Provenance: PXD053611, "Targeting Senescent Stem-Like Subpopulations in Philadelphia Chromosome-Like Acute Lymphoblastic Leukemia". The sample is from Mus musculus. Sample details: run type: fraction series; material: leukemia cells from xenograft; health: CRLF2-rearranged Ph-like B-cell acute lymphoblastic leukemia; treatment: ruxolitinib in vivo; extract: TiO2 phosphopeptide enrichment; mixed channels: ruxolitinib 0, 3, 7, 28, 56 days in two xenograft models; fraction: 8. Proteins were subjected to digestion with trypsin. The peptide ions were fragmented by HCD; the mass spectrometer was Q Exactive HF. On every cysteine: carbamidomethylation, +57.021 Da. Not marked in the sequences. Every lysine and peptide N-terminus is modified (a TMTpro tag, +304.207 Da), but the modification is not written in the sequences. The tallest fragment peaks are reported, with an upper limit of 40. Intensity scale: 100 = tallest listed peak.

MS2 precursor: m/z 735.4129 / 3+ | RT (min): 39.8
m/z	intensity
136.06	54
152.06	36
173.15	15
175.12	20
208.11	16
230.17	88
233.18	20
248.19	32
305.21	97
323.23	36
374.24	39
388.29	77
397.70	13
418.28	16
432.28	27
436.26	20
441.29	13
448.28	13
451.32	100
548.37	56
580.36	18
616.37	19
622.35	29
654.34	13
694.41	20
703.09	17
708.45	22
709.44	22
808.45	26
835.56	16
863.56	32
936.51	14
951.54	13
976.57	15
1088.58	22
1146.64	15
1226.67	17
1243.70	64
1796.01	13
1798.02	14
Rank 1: S(ph)GKPPLQNNEK, probability 99%
Modified residues: phosphorylation on S1; Molecular formula: C75[13C]21H162N19[15N]6O30P; Precursor error: -0.7 ppm; Bond coverage: 7 of 10; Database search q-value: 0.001; Protein: ATP-binding cassette sub-family D member 3 (Abcd3, P55096); Protein's organism: Mus musculus; Neutral mass: 2203.217 Da; Stretches of unproven order: S1-K3, P5-L6
Annotated peaks: 451.32 [y1 +K] | 580.36 [y2 +E] | 694.41 [y3 +N] | 808.45 [y4 +N] | 936.51 [y5 +Q] | 1146.64 [y7 +PL] | 1243.70 [y8 +P] | 622.35 [y8++] | 1226.67 [y8-NH3] | 863.56 [b3-H3PO4] | 432.28 [b3-H3PO4++] | 436.26 [internal-PPLQ] | 305.21 [cleaved tag]